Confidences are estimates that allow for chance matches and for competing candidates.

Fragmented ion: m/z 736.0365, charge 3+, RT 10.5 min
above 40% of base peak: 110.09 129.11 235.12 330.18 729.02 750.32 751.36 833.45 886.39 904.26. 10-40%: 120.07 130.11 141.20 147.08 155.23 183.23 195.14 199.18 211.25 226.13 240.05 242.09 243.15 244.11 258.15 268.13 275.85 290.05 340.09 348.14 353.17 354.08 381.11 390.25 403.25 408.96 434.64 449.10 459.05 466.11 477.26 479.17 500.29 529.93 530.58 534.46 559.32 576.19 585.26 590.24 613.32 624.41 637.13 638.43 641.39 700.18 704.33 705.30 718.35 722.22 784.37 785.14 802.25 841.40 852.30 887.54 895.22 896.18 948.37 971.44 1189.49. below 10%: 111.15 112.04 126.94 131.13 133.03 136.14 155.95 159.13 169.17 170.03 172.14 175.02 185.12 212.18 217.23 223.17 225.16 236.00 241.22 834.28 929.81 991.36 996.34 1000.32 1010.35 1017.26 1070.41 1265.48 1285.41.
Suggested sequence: HPLEC(cam)LPGLIQDKEWNEK (prob. 99%)
Elemental formula: C98H152N26O30S
Precursor error: -0.5 ppm
Bond coverage: 13 of 17
Annotated peaks:
110.09	Imm-H
129.11	y(1)-H2O
147.08	y(1)
159.13	Imm-W
217.23	b(2)-H2O
235.12	b(2)
330.18	b(3)-H2O
348.14	b(3)
353.17	y(5)++
390.25	y(3)
477.26	b(4)
500.29	b(9)-H2O++
576.19	y(4)
637.13	b(5)
729.02	y(12)++
750.32	b(6)
833.45	y(6)
834.28	y(6) 13C
886.39	b(8)-H2O
887.54	b(8)-H2O 13C
904.26	b(8)
929.81	y(15)++
948.37	y(7)
1017.26	b(9)
1189.49	y(9)

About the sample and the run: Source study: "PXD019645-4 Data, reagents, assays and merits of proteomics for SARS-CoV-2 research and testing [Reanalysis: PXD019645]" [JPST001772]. enzyme=trypsin. Instrument | Orbitrap Fusion Lumos. Fragment masses are of low resolution, good to about 0.5 m/z.